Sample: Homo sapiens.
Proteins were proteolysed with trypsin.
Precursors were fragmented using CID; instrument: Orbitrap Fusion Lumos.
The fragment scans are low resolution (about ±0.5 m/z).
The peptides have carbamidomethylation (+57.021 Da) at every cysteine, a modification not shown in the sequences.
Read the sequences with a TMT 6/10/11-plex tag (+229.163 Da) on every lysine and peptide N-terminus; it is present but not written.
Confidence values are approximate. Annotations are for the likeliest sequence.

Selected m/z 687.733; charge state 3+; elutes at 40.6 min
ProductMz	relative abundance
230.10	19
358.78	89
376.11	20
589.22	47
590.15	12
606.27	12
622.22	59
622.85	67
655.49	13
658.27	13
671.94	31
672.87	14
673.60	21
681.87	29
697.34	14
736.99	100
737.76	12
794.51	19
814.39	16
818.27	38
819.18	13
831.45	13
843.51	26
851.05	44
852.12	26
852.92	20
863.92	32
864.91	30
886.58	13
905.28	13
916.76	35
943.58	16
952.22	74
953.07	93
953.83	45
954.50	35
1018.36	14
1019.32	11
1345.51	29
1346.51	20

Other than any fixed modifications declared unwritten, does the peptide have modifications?
None.

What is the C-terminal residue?
That is lysine (K).

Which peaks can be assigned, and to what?
y1 +K 376.11, y4^2 +AIR 358.78, y5 +D 831.45, y9^2 622.85, y11^2 +ND 736.99, y12^2 +D 794.51, y13^2 +L 851.05, b3 +MLD 589.22, b5 +ND 818.27, b6 +S 905.28, b7 +I 1018.36, b10 +LVD 1345.51, b10^2 673.60, b13^2 +AIR 843.51, y5-NH3 814.39, precursor-H2O^3 681.87, b3 M+1 590.15, b5 M+1 819.18, b7 M+1 1019.32, b10 M+1 1346.51

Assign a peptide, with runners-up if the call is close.
MLDNDSILVDAIRK
Confidence: 99%

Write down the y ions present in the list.
y1, y4, y5, y9, y11, y12 and y13.

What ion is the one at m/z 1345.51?
The m/z 1345.51 peak is b10, meaning the first 10 residues (MLDNDSILVD), charge 1+.